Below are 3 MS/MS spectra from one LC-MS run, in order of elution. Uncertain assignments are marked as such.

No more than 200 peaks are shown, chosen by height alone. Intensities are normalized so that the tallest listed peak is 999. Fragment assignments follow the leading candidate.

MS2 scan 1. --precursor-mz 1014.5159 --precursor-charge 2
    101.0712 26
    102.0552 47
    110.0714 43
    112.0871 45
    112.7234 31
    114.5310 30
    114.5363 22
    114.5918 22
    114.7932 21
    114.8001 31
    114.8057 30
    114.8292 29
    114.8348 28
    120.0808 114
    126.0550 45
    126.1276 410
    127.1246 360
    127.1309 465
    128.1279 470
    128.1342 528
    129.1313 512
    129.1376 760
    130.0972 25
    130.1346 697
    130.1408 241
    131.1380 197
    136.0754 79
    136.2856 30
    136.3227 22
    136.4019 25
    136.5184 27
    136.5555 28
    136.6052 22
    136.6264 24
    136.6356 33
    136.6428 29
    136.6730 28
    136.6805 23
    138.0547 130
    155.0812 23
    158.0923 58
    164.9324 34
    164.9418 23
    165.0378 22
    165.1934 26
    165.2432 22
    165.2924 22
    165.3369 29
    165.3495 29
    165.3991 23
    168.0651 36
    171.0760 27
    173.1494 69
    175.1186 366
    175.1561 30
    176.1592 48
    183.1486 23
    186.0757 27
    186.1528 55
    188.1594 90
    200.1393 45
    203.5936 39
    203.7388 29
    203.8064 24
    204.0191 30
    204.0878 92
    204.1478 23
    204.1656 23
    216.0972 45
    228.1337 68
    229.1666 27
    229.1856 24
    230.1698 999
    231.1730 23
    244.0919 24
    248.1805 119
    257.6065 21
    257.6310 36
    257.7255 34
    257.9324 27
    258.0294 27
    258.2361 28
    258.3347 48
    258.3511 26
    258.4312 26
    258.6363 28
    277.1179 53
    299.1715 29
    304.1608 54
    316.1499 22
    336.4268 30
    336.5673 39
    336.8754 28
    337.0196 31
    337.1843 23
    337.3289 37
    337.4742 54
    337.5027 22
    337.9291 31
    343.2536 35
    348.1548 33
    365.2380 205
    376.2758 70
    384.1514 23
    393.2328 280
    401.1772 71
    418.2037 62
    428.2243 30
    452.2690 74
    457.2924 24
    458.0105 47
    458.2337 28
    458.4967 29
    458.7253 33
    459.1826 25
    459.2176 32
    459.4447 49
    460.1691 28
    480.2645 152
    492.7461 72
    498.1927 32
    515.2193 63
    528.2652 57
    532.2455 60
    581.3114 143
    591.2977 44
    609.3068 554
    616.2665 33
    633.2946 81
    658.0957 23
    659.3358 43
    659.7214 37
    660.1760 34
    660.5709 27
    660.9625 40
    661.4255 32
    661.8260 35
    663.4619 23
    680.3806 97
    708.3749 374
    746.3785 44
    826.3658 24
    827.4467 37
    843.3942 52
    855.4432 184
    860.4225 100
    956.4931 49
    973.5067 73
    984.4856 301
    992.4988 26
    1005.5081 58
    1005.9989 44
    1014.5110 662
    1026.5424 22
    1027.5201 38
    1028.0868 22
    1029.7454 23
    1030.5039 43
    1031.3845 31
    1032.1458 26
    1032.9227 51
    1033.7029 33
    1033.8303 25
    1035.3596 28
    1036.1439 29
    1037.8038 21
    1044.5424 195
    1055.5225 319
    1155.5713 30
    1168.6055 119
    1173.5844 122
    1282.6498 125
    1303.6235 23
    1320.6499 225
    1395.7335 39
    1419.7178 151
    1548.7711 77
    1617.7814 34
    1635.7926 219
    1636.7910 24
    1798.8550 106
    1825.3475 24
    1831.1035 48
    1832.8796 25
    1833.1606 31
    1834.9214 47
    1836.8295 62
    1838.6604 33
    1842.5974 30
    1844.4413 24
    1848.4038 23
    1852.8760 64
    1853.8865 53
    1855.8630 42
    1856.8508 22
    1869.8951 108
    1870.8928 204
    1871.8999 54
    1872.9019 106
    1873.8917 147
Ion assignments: imm(E) at 102.06; imm(R-NH3) at 112.09; imm(F) at 120.08; reporter ion at 126.13; reporter ion at 127.12; reporter ion at 127.13; reporter ion at 128.13; reporter ion at 128.13; reporter ion at 129.13; reporter ion at 129.14; reporter ion at 130.13; reporter ion at 130.14; reporter ion at 131.14; imm(Y) at 136.08; y1-NH3 at 158.09; y1 at 175.12; IN-CO internal at 200.14; TN internal at 216.10; IN internal at 228.13; cleaved tag at 230.17; cleaved tag+i at 231.17; NE internal at 244.09; FE internal at 277.12; AIN internal at 299.17; y2 at 304.16; SEV internal at 316.15; FEA internal at 348.15; a1 at 365.24; b1 at 393.23; y3-NH3 at 401.18; y3 at 418.20; a2 at 452.27; TNNE internal at 459.18; b2 at 480.26; y4-NH3 at 515.22; y4 at 532.25; a3 at 581.31; b3-H2O at 591.30; b3 at 609.31; y5-NH3 at 616.27; y5 at 633.29; a4 at 680.38; b4 at 708.37; y6 at 746.38; a5 at 827.45; y7-NH3 at 843.39; b5 at 855.44; y7 at 860.42; a6 at 956.49; y8 at 973.51; b6 at 984.49; precursor-H2O²⁺ at 1005.51; precursor²⁺ at 1014.51; y9-NH3 at 1027.52; y9 at 1044.54; b7 at 1055.52; y10-H2O at 1155.57; b8 at 1168.61; y10 at 1173.58; b9 at 1282.65; y11-NH3 at 1303.62; y11 at 1320.65; b10 at 1395.73; y12 at 1419.72; y13 at 1548.77; y14-H2O at 1617.78; y14 at 1635.79; y14+i at 1636.79
Proposed peptides:
1) [TMT6plex]-YSEVFEAINITNNER 0.99
Formula: C86[13C]4H139N22[15N]O30 | Source protein: Casein kinase II subunit alpha' (Csnk2a2, O54833) | Protein positions: 51-65 | Protein's organism: Mus musculus | Precursor neutral mass: 2027.017 Da

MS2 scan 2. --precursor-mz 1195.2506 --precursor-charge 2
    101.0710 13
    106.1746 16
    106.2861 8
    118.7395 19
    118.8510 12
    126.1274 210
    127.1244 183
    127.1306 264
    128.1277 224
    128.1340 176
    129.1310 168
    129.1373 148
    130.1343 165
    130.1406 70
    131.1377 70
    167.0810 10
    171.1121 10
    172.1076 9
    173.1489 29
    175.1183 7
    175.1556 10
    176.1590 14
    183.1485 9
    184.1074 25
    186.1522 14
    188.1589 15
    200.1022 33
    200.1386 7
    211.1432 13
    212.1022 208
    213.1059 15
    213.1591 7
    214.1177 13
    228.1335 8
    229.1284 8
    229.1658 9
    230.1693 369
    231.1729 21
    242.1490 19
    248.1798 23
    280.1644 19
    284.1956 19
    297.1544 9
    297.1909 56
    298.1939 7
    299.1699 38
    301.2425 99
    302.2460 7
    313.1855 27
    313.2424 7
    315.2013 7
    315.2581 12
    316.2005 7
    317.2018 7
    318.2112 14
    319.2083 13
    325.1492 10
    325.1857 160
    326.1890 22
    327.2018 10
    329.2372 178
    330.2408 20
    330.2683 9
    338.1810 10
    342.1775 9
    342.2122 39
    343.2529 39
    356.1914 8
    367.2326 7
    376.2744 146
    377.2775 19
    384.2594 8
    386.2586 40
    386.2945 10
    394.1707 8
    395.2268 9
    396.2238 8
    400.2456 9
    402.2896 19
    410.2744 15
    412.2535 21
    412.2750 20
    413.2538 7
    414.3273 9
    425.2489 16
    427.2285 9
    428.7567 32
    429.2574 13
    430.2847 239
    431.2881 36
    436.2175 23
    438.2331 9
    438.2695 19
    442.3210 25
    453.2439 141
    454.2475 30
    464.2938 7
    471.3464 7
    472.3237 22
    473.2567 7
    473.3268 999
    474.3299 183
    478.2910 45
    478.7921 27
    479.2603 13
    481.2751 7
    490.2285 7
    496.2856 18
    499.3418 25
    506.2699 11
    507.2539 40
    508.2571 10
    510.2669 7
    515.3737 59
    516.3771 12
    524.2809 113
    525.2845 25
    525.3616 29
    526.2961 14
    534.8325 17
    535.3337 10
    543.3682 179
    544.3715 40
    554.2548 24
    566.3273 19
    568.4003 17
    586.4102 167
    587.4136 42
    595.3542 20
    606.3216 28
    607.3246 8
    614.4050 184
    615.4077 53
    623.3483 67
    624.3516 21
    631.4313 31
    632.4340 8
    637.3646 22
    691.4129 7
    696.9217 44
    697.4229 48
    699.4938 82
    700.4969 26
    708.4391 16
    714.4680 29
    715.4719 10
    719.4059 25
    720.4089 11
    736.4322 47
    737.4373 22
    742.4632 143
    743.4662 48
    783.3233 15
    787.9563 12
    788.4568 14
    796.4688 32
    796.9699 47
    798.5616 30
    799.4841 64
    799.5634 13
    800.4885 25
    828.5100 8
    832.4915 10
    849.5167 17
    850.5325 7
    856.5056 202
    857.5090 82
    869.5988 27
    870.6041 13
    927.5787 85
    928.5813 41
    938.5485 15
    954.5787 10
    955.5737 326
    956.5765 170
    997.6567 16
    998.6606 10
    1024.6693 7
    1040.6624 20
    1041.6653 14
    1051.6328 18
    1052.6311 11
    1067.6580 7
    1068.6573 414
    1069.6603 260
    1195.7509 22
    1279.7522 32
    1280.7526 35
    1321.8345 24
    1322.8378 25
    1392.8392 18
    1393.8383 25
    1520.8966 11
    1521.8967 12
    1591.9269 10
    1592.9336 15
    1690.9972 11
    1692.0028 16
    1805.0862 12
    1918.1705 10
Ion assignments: imm(Q) at 101.07; reporter ion at 126.13; reporter ion at 127.12; reporter ion at 127.13; reporter ion at 128.13; reporter ion at 128.13; reporter ion at 129.13; reporter ion at 129.14; reporter ion at 130.13; reporter ion at 130.14; reporter ion at 131.14; AV internal at 171.11; AQ-CO internal at 172.11; LP-CO internal at 183.15; PN-CO internal at 184.11; AQ internal at 200.10; NI-CO internal at 200.14; LP internal at 211.14; PN internal at 212.10; PN internal+i at 213.11; VL internal at 213.16; GGV internal at 214.12; NI internal at 228.13; cleaved tag at 230.17; cleaved tag+i at 231.17; IQ internal at 242.15; AVL internal at 284.20; QAV internal at 299.17; a1 at 301.24; a1+i at 302.25; IAQ internal at 313.19; LPN internal at 325.19; LPN internal+i at 326.19; GGVL internal at 327.20; b1 at 329.24; b1+i at 330.24; QGGV internal at 342.18; NIQ internal at 356.19; GVLP internal at 367.23; y1 at 376.27; y1+i at 377.28; a2 at 402.29; IQAV internal at 412.25; b2-H2O at 412.28; IQAV internal+i at 413.25; NIQA internal at 427.23; b2 at 430.28; b2+i at 431.29; LPNI internal at 438.27; PNIQ internal at 453.24; PNIQ internal+i at 454.25; y2 at 473.33; y2+i at 474.33; a3 at 515.37; a3+i at 516.38; PNIQA internal at 524.28; PNIQA internal+i at 525.28; b3-H2O at 525.36; b3 at 543.37; b3+i at 544.37; y3-H2O at 568.40; y3 at 586.41; y3+i at 587.41; b4 at 614.41; b4+i at 615.41; PNIQAV internal at 623.35; PNIQAV internal+i at 624.35; y4 at 699.49; y4+i at 700.50; a5 at 714.47; a5+i at 715.47; b5 at 742.46; b5+i at 743.47; y5 at 798.56; b6 at 799.48; y5+i at 799.56; b6+i at 800.49; a7 at 828.51; b7 at 856.51; b7+i at 857.51; y6 at 869.60; y6+i at 870.60; a8 at 927.58; a8+i at 928.58; b8-NH3 at 938.55; b8 at 955.57; b8+i at 956.58; y7 at 997.66; y7+i at 998.66; a9 at 1040.66; a9+i at 1041.67; b9-NH3 at 1051.63; b9-NH3+i at 1052.63; b9 at 1068.66; b9+i at 1069.66; b11 at 1279.75; b11+i at 1280.75; y10 at 1321.83; y10+i at 1322.84; b12 at 1392.84; b12+i at 1393.84; b13 at 1520.90; b13+i at 1521.90; b14 at 1591.93; b14+i at 1592.93; b15 at 1691.00; b15+i at 1692.00
Proposed peptides:
1) [TMT6plex]-VTIAQGGVLPNIQAVLLPK[TMT6plex] 0.99
Formula: C105[13C]8H195N25[15N]2O28 | Precursor neutral mass: 2388.487 Da

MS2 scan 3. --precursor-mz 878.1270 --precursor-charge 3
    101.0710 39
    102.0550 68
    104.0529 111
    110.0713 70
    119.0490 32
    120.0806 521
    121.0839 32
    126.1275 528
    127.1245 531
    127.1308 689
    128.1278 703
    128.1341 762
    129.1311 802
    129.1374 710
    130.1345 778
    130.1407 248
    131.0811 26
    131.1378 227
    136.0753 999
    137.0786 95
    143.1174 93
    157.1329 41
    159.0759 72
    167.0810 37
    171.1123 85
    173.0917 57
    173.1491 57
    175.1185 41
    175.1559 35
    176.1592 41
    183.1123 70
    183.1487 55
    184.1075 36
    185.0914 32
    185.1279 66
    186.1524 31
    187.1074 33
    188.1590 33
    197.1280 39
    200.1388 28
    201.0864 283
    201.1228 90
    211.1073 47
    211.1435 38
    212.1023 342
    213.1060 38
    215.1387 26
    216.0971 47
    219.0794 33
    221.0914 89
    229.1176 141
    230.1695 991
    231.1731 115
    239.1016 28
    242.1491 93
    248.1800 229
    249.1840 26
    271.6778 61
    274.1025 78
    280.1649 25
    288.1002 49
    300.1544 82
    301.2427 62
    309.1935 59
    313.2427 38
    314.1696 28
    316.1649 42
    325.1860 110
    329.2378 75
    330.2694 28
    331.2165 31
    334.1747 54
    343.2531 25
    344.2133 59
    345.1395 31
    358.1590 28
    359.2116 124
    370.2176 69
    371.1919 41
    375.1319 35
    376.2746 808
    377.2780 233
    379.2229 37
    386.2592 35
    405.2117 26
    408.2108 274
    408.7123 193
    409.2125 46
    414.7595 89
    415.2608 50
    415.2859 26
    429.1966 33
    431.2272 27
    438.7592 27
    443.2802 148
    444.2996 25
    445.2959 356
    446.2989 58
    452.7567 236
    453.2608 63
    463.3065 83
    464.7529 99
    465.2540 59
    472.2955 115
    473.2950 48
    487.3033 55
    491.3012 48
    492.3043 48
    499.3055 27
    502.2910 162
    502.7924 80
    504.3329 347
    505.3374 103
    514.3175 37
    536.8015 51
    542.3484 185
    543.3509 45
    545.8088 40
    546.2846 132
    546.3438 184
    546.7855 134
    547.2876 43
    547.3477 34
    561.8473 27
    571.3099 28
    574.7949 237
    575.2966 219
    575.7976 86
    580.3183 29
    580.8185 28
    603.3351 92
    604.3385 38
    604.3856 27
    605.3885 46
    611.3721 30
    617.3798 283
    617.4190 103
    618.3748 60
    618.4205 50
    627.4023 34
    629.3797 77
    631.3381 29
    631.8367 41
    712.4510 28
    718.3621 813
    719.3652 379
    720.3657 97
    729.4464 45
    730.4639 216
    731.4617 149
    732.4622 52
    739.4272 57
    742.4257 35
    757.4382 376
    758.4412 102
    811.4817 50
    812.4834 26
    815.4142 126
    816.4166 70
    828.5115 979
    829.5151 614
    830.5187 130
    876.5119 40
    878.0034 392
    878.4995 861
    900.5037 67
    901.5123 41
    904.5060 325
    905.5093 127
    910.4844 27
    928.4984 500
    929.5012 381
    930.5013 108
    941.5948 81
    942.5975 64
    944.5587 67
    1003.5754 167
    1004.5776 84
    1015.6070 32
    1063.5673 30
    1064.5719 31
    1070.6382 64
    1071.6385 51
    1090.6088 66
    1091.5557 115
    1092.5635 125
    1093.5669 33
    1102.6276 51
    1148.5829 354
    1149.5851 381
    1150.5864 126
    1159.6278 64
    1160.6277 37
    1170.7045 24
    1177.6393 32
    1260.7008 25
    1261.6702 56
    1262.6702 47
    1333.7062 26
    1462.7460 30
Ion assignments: imm(Q) at 101.07; imm(M) at 104.05; imm(F) at 120.08; imm(F)+i at 121.08; reporter ion at 126.13; reporter ion at 127.12; reporter ion at 127.13; reporter ion at 128.13; reporter ion at 128.13; reporter ion at 129.13; reporter ion at 129.14; reporter ion at 130.13; reporter ion at 130.14; reporter ion at 131.14; cleaved tag at 230.17; cleaved tag+i at 231.17; SAD internal at 274.10; FVS-H2O internal at 316.16; FVS internal at 334.17; b1 at 344.21; ASAD internal at 345.14; y1 at 376.27; y1+i at 377.28; a2 at 415.29; y6-NH3²⁺ at 438.76; b2 at 443.28; y2-H2O at 445.30; y2-H2O+i at 446.30; y2 at 463.31; b3 at 542.35; b3+i at 543.35; y3-CH4SO at 546.34; y3-CH4SO+i at 547.35; b4-H2O at 611.37; y4-CH4SO at 617.38; b4 at 629.38; a5 at 729.45; y5-CH4SO at 730.46; y5-CH4SO+i at 731.46; y5-CH4SO+2i at 732.46; b5-H2O at 739.43; b5 at 757.44; b5+i at 758.44; y6-NH3 at 876.51; b6 at 904.51; b6+i at 905.51; y7-CH4SO at 944.56; b7 at 1003.58; b7+i at 1004.58; b8 at 1090.61; y9-CH4SO at 1102.63; b9-H2O at 1159.63; b9-H2O+i at 1160.63; b9 at 1177.64; y11-CH4SO at 1260.70
Proposed peptides:
1) [TMT6plex]-NVVSQFVSSMSASADVLAM[Oxidation]SK[TMT6plex] 0.65
2) [TMT6plex]-NVVSQFVSSM[Oxidation]SASADVLAMSK[TMT6plex] 0.35
Same sequence; the site is what is uncertain.
Source protein: Cytochrome b-c1 complex subunit Rieske, mitochondrial (Uqcrfs1, Q9CR68) | Protein positions: 131-151 | Protein's organism: Mus musculus | Precursor neutral mass: 2631.359 Da

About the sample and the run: Organism: Mus musculus. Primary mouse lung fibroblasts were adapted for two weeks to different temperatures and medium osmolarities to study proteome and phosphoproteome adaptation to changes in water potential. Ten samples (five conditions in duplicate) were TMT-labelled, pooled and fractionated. The proteins were cleaved with trypsin. The measurements used Q Exactive as the mass spectrometer and HCD for fragmentation.